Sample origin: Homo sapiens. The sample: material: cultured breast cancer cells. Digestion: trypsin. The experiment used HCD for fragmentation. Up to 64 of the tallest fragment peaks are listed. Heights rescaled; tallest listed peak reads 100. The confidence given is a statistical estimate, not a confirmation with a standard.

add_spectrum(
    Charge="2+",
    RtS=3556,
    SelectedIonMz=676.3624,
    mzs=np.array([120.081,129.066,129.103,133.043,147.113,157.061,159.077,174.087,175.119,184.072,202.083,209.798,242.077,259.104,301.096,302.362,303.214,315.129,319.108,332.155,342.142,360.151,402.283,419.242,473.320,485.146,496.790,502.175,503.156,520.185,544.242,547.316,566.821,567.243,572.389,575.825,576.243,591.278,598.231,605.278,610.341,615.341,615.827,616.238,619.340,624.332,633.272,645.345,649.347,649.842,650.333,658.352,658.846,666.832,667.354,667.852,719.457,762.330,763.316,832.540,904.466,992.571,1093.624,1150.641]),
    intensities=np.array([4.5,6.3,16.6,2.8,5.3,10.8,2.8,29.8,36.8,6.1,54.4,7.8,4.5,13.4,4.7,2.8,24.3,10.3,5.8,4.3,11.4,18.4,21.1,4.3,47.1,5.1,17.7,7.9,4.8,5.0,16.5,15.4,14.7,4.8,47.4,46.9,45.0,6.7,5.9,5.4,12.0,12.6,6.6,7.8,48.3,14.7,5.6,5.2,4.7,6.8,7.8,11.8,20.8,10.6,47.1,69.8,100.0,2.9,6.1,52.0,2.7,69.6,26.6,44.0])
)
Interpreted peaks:
m/z 175.12: y1 +R
m/z 303.21: y2 +K
m/z 402.28: y3 +V
m/z 473.32: y4 +A
m/z 572.39: y5 +V
m/z 719.46: y6 +F
m/z 832.54: y7 +L
m/z 992.57: y8 +C(cam)
m/z 496.79: y8++
m/z 1093.62: y9 +T
m/z 547.32: y9++
m/z 1150.64: y10 +G
m/z 575.83: y10++
m/z 619.34: y11++ +S
m/z 202.08: b2 +NS
m/z 259.10: b3 +G
m/z 360.15: b4 +T
m/z 520.19: b5 +C(cam)
m/z 633.27: b6 +L
m/z 566.82: y10-H2O++
m/z 610.34: y11-H2O++
m/z 184.07: b2-H2O
m/z 242.08: b3-NH3
m/z 342.14: b4-H2O
m/z 502.18: b5-H2O
m/z 503.16: b5-NH3
m/z 616.24: b6-NH3
m/z 762.33: b7-H2O
m/z 763.32: b7-NH3
m/z 174.09: a2
m/z 332.16: a4
m/z 667.35: parent-H2O++
m/z 667.85: parent-NH3++
m/z 159.08: int. GT
m/z 301.10: int. GTC(cam)-H2O
m/z 319.11: int. GTC(cam)
m/z 120.08: imm(F)
m/z 133.04: imm(C(cam))
Peptide candidates:
- NSGTC(cam)LFVAVKR | firm
Modified residues: carbamidomethylation on C5; Error: +1.8 ppm; Intensity explained: 79%; Bonds covered: 11 of 11; Protein's organism: Homo sapiens; Precursor neutral mass: 1350.710 Da